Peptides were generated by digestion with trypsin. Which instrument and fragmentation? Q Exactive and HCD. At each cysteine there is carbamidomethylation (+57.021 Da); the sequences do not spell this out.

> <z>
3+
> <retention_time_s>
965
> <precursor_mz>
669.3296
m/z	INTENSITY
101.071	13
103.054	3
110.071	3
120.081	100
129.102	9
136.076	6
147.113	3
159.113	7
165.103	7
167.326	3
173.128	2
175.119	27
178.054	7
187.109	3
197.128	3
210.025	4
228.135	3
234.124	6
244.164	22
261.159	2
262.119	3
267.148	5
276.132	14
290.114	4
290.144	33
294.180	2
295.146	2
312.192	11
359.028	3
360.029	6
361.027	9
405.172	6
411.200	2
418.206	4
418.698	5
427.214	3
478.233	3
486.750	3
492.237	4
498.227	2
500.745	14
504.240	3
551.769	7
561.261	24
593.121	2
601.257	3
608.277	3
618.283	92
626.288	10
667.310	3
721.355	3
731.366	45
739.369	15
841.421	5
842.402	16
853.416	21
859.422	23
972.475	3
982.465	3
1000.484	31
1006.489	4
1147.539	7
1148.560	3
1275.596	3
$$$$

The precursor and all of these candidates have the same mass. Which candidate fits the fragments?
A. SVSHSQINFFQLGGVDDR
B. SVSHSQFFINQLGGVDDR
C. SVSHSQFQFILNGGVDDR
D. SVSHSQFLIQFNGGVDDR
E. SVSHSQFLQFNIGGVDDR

Candidate A.

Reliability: 99%
Fragment annotation: Imm-Q 101.07; Imm-H 110.07; Imm-F 120.08; a2 159.11; y1 175.12; b2 187.11; int IN 228.14; int NF-CO 234.12; int NF 262.12; int FF-CO 267.15; int FQ 276.13; y2 290.14; int FF 295.15; y3 405.17; b4 411.20; b8-H2O^2+ 418.21; b8-NH3^2+ 418.70; b8^2+ 427.21; b9-NH3^2+ 492.24; b5 498.23; b9^2+ 500.75; y4 504.24; y5 561.26; y6-NH3 601.26; b6-H2O 608.28; y6 618.28; b6 626.29; b7-H2O 721.36; y7 731.37; b7 739.37; y8-H2O 841.42; y8-NH3 842.40; b8 853.42; y8 859.42; b9-H2O 982.47; b9 1000.48; y9 1006.49; b10 1147.54; b11 1275.60